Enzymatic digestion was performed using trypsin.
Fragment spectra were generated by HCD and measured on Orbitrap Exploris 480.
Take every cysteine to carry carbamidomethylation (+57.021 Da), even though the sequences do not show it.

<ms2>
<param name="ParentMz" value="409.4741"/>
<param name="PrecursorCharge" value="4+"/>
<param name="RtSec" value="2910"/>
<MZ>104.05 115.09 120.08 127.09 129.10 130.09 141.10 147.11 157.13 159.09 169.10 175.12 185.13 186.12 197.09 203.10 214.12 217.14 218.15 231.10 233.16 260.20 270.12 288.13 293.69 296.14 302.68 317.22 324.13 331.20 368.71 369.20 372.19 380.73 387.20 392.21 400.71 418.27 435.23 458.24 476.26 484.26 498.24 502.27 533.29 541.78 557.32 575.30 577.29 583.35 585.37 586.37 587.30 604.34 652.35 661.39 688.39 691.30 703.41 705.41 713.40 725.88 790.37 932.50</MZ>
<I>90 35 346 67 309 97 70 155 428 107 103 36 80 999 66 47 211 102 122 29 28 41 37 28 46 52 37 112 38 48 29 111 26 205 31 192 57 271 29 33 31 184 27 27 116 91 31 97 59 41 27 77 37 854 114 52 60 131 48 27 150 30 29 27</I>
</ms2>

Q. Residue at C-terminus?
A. K = lysine.

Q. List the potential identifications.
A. AIFGDKAGDVKDASLK
Certainty: 99%
Runners-up: none

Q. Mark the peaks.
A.
| m/z | ion |
|---|---|
| 120.08 | immonium F |
| 129.10 | y1-H2O |
| 130.09 | y1-NH3 |
| 147.11 | y1 |
| 157.13 | a2 |
| 185.13 | b2 |
| 260.20 | y2 |
| 331.20 | y6(2+) |
| 372.19 | b8-NH3(2+) |
| 380.73 | y7(2+) |
| 418.27 | y4 |
| 435.23 | y13(3+) |
| 484.26 | y14(3+) |
| 502.27 | y10(2+) |
| 533.29 | y5 |
| 557.32 | y11-H2O(2+) |
| 652.35 | y13(2+) |
| 661.39 | y6 |
| 725.88 | y14(2+) |
| 932.50 | y9 |

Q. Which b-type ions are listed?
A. b2.